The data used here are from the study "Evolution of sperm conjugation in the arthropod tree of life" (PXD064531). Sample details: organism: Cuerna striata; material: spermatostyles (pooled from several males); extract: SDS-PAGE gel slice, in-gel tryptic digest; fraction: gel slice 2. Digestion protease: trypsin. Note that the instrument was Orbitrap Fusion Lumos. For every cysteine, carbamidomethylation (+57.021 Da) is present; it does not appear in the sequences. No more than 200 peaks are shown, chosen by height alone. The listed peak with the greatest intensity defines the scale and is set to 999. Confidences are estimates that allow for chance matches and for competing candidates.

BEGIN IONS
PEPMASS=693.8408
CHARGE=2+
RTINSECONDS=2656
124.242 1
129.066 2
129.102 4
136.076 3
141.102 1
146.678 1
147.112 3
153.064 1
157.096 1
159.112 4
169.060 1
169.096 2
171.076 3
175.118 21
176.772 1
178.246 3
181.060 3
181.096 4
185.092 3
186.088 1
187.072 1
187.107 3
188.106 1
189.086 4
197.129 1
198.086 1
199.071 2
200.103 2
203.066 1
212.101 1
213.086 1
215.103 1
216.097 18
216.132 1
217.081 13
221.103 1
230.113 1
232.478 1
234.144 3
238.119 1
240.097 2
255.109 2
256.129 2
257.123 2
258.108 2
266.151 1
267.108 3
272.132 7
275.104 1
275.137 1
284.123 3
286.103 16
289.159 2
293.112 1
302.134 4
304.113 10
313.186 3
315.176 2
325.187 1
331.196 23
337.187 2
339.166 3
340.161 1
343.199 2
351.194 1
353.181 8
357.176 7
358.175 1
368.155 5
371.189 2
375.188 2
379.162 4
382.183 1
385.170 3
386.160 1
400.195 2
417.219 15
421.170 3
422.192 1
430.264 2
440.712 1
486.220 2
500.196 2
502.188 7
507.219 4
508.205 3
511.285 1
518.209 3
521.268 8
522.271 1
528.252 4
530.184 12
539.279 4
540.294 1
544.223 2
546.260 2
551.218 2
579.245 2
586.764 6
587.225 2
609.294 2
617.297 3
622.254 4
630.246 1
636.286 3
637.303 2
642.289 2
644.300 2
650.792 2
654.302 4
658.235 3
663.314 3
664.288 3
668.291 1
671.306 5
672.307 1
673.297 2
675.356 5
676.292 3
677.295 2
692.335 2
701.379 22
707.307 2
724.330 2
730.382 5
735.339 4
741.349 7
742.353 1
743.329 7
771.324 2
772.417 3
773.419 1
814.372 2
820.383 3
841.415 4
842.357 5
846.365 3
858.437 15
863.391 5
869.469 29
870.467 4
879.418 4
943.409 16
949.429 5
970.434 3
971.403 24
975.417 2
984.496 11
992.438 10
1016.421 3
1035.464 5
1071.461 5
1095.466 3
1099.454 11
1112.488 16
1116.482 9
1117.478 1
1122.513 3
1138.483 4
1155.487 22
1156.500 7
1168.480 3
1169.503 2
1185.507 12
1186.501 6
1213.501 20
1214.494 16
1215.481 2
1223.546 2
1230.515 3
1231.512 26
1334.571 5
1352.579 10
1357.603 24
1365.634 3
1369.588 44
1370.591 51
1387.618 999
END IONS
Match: TDSVDPAPSSVPSK
Estimated confidence: 90%
Chemical formula: C58H95N15O24; Calculated monoisotopic mass: 1385.6674 Da; Error: -0.3 ppm; Intensity explained: 9%; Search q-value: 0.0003; Residues the ladder does not order: T1-D2, P8-S10
Identified fragments: 869.469 y9, 331.196 y3, 701.379 y7, 286.103 b3-H2O, 217.081 b2, 984.496 y10, 304.113 b3, 129.102 y1-H2O, 870.467 y9 iso1, 189.086 a2, 234.144 y2, 147.112 y1, 518.209 b5, 385.170 b4-H2O, 313.186 y3-H2O, 772.417 y8, 430.264 y4, 500.196 b5-H2O, 199.071 b2-H2O, 351.194 y7^2, 216.132 y2-H2O, 668.291 b7-H2O, 773.419 y8 iso1